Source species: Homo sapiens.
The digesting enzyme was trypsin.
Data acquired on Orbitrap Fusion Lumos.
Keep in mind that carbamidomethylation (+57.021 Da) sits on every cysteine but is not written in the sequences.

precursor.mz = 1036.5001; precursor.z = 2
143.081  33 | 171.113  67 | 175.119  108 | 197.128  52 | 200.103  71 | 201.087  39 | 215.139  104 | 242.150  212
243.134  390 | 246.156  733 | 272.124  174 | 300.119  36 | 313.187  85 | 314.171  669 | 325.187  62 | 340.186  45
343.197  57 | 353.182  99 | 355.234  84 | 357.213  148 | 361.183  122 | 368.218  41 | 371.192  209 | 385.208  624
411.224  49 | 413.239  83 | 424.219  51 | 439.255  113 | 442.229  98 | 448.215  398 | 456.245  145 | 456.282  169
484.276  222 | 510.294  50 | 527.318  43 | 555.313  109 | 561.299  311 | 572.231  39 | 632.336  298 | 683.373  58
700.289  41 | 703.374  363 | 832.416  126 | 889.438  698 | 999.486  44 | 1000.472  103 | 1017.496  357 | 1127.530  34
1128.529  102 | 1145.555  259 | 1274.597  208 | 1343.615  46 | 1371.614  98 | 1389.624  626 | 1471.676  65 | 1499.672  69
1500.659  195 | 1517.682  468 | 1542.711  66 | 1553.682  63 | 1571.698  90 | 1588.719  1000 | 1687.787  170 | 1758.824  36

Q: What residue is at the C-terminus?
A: Residue: arginine (R).

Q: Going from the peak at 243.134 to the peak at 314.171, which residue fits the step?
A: A difference of 71.037 is observed; it matches alanine (A), residue mass 71.037.

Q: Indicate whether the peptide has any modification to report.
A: Yes, specifically formylation on S8.

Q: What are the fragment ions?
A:
175.12,y1+ +R
246.16,y2+ +A
361.18,y3+ +D
448.22,y4+ +S
561.30,y5+ +L
632.34,y6+ +A
703.37,y7+ +A
832.42,y8+ +E
889.44,y9+ +G
1017.50,y10+ +Q
1145.56,y11+ +Q
1274.60,y12+ +E
1389.62,y13+ +S(+27.99)
1517.68,y14+ +Q
1588.72,y15+ +A
1687.79,y16+ +V
1758.82,y17+ +A
243.13,b2+ +LE
314.17,b3+ +A
385.21,b4+ +A
484.28,b5+ +V
555.31,b6+ +A
683.37,b7+ +Q
999.49,y10-H2O+
1000.47,y10-NH3+
1128.53,y11-NH3+
1371.61,y13-H2O+
1499.67,y14-H2O+
1500.66,y14-NH3+
1571.70,y15-NH3+
215.14,a2+
357.21,a4+
456.28,a5+
527.32,a6+
143.08,internal-AA
171.11,internal-AV
200.10,internal-AQ
201.09,internal-EA
242.15,internal-AAV
272.12,internal-EAA
313.19,internal-AAVA
343.20,internal-AALS
371.19,internal-EAAV

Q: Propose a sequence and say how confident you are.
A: LEAAVAQS(+27.99)EQQGEAALSDAR (highly likely)

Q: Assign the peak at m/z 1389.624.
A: The signal at m/z 1389.624 corresponds to y13+, namely the last 13 residues (SEQQGEAALSDAR), charge 1+.

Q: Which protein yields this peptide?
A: Keratin, type II cuticular Hb3 (KRT83, P78385), residues 351 to 370; it is shared, with other genes numbering 3.